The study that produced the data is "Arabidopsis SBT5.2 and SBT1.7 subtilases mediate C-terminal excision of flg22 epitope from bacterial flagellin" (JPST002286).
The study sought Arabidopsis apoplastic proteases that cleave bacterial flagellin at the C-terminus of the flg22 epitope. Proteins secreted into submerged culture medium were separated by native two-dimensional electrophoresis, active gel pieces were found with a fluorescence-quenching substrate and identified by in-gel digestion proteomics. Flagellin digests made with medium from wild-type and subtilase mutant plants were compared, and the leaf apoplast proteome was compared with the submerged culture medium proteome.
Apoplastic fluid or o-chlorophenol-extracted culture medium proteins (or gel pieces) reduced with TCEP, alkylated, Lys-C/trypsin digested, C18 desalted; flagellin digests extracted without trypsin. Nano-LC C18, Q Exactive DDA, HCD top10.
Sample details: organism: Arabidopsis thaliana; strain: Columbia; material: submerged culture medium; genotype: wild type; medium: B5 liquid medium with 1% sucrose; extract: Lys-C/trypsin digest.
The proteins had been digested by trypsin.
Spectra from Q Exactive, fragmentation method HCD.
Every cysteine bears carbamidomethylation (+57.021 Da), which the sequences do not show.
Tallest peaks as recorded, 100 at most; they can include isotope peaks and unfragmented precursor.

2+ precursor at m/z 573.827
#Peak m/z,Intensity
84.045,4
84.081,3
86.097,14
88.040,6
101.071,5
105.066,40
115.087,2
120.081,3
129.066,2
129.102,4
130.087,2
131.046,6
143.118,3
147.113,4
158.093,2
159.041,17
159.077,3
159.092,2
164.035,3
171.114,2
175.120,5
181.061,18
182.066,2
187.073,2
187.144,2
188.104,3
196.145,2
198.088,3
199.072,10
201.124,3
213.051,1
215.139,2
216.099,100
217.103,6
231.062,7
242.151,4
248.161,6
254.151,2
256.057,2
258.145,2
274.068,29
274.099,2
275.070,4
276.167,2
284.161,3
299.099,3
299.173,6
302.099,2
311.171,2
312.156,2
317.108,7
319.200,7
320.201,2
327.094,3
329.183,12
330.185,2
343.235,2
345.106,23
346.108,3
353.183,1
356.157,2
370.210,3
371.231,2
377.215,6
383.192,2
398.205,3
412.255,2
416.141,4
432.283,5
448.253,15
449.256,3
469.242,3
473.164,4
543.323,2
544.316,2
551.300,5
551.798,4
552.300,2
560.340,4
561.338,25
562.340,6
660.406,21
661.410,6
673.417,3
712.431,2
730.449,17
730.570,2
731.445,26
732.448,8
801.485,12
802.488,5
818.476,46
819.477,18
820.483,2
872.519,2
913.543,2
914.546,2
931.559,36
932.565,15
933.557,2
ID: SQLSAVLATTR
ID confidence: firm, 99%
Modified residues: none | Formula: C48H87N15O17 | Calculated monoisotopic mass: 1145.6404 Da | Intensity explained: 58% | Bonds covered: 9 of 10 | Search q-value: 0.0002 | Residues whose order the peaks leave open: S1-Q2
Fragment assignments:
216.099	b2
818.476	y8
931.559	y9
731.445	y7
561.338	y5
660.406	y6
819.477	y8 isotope
932.565	y9 isotope
448.253	y4
86.097	L/I immonium
329.183	b3
199.072	b2-NH3
732.448	y7 isotope
377.215	y3
217.103	b2 isotope
562.340	y5 isotope
661.410	y6 isotope
175.120	y1
101.071	Q immonium
84.045	Q-NH3 immonium
242.151	int. QL
198.088	b2-H2O
188.104	a2
449.256	y4 isotope
159.077	int. SA
398.205	b4-H2O
143.118	int. AV-CO
201.124	int. LS
469.242	b5-H2O
544.316	y5-NH3
913.543	y9-H2O
171.114	int. AV
276.167	y2
312.156	b3-NH3
543.323	y5-H2O
820.483	y8 2nd isotope
311.171	b3-H2O
258.145	int. SAV
158.093	y1-NH3
371.231	int. LSAV
914.546	y9-H2O isotope
330.185	b3 isotope